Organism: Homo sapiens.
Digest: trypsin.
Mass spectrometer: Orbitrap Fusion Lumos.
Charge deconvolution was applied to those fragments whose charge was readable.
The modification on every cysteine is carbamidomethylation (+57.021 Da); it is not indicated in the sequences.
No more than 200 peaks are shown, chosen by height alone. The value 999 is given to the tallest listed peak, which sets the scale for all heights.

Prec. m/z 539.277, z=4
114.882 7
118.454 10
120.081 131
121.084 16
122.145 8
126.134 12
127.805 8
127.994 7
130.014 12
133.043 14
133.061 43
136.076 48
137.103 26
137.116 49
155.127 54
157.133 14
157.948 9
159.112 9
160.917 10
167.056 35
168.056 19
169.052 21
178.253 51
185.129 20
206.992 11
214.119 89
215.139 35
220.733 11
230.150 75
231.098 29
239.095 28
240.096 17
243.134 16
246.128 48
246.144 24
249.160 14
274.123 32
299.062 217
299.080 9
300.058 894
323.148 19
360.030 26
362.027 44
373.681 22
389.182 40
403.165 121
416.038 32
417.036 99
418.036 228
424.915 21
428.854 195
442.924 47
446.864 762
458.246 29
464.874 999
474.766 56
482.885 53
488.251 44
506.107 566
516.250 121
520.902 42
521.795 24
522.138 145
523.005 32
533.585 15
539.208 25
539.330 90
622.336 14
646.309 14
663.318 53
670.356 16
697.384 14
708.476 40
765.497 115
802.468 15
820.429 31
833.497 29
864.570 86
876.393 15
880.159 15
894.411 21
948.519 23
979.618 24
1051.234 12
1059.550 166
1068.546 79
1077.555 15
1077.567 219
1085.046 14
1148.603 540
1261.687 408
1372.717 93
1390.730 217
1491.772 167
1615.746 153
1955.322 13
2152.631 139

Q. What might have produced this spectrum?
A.
* CLELFTELAEDK[Label:13C(6)15N(2)]ENYK[Label:13C(6)15N(2)]K[Label:13C(6)15N(2)]	very high

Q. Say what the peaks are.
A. 120.081 -> F immonium, 121.084 -> F immonium isotope, 133.043 -> a1, 136.076 -> Y immonium, 137.116 -> y1-H2O, 155.127 -> y1, 246.128 -> a2, 274.123 -> b2, 403.165 -> b3, 474.766 -> y7^2+, 488.251 -> a4, 516.250 -> b4, 622.336 -> y10-H2O^2+, 663.318 -> b5, 697.384 -> y5, 833.497 -> y6, 948.519 -> y7, 1059.550 -> y8-H2O, 1077.555 -> parent^2+, 1077.567 -> y8, 1148.603 -> y9, 1261.687 -> y10, 1372.717 -> y11-H2O, 1390.730 -> y11, 1491.772 -> y12

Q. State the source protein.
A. Heat shock protein HSP 90-alpha (HSP90AA1, P07900), residues 420 to 436.

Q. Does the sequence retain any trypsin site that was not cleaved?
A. None.

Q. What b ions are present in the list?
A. b2, b3, b4 and b5.

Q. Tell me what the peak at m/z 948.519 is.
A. The identity of the m/z 948.519 peak is y7: the last 7 residues (DKENYKK), charge 1+.